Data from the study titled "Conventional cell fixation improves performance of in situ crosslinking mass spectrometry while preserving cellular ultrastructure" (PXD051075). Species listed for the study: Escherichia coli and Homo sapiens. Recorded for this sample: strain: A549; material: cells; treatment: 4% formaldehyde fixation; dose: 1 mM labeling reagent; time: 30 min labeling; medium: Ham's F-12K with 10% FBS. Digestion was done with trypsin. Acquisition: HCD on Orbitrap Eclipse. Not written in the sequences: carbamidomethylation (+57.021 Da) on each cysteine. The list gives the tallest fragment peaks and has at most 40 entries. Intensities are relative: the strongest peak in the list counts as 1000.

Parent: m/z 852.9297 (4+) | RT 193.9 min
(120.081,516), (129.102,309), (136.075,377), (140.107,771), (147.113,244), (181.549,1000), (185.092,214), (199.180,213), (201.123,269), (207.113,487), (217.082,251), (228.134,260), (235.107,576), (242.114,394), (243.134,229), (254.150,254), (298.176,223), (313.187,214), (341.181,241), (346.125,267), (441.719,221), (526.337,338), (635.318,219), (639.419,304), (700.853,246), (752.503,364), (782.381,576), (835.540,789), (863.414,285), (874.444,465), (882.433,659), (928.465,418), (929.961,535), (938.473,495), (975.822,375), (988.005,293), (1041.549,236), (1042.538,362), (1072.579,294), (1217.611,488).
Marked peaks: y1+ +K (147.113) | y5+ (635.318) | y8+ +GHV (928.465) | y9+ +L (1041.549) | y13++ (700.853) | y14++ +Y (782.381) | y15++ +K[+56.0262] (874.444) | y16++ +Q (938.473) | y17++ +V (988.005) | b2+ +AY (235.107) | b8+ (863.414) | y1-H2O+ (129.102) | y16-NH3++ (929.961) | a2+ (207.113) | internal-ESE (346.125) | Imm-Y (136.075)
Peptide: AYLESEVAISEELVQK[+56.0262]YSNSALGHVNCTIK (40%)
Observed mass: 3407.690 Da